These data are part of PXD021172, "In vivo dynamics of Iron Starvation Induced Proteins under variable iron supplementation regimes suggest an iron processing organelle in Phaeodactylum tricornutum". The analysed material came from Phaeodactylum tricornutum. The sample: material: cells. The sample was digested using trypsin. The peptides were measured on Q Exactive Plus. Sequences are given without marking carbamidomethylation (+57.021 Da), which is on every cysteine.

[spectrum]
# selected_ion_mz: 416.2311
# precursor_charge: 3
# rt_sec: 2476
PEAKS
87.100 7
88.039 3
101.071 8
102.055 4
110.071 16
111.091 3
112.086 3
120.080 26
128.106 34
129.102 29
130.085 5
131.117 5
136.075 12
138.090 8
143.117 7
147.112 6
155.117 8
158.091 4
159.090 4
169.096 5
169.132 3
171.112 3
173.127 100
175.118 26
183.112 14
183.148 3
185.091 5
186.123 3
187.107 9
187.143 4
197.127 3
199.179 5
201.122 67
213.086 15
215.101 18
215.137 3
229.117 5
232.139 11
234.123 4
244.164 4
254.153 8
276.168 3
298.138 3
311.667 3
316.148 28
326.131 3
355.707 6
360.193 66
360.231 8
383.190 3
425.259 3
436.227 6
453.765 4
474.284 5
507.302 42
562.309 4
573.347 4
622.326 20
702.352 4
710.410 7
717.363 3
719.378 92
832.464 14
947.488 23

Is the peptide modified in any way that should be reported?
None.

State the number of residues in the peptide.
11 amino acid residues.

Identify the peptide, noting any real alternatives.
{"VTVDLPDFKGR": "99%"}

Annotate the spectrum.
175.118 y1+, 232.139 y2+, 360.231 y3+, 507.302 y4+, 254.153 y4++, 622.326 y5+, 311.667 y5++, 719.378 y6+, 360.193 y6++, 832.464 y7+, 947.488 y8+, 201.122 b2+, 158.091 y1-NH3+, 702.352 y6-NH3+, 183.112 b2-H2O+, 173.127 a2+, 185.091 int PD-CO, 186.123 int KG, 187.107 int VD-CO, 213.086 int PD, 215.101 int VD, 229.117 int DL, 276.168 int FK, 298.138 int TVD-H2O, 316.148 int TVD, 88.039 immonium D, 112.086 immonium R-NH3, 120.080 immonium F